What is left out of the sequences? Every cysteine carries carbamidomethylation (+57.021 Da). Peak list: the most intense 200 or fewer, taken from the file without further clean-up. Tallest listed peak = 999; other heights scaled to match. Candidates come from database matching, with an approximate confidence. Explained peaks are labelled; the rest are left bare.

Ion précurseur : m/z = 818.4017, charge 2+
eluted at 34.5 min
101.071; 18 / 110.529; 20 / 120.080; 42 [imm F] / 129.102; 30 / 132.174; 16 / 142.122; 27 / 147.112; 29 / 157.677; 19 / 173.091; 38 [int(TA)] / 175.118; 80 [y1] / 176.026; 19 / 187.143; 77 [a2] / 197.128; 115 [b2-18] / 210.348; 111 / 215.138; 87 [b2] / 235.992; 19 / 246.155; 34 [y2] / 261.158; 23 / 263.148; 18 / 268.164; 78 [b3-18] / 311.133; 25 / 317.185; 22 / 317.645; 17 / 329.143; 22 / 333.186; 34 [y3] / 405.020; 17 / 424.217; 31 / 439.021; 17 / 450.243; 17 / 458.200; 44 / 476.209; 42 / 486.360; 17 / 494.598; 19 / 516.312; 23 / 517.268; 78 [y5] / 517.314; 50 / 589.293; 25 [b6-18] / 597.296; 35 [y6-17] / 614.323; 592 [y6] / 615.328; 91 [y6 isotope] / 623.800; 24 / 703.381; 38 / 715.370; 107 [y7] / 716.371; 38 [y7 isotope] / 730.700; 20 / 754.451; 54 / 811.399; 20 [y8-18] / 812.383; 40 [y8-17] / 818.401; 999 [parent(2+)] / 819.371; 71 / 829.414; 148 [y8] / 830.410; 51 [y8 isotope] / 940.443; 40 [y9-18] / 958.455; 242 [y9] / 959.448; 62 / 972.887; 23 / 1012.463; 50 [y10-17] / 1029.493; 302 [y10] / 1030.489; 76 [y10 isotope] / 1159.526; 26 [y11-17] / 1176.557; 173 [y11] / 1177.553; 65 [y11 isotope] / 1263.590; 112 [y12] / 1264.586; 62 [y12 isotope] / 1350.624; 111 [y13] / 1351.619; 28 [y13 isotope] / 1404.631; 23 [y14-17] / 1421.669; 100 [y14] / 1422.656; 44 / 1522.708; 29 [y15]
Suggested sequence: ITASSFAENTPPSSAR
Estimated confidence: 99%
Calculated monoisotopic mass: 1634.7900 Da; Precursor error: -0.7 ppm; Neutral mass: 1634.789 Da; Order taken from the database: P12-S13

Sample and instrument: The sample derives from Actinia fragacea. Sample conditions: material: nematocysts; extract: SDT buffer protein extract, trypsin digest. Digestion protease: trypsin. The instrument used was Q Exactive HF.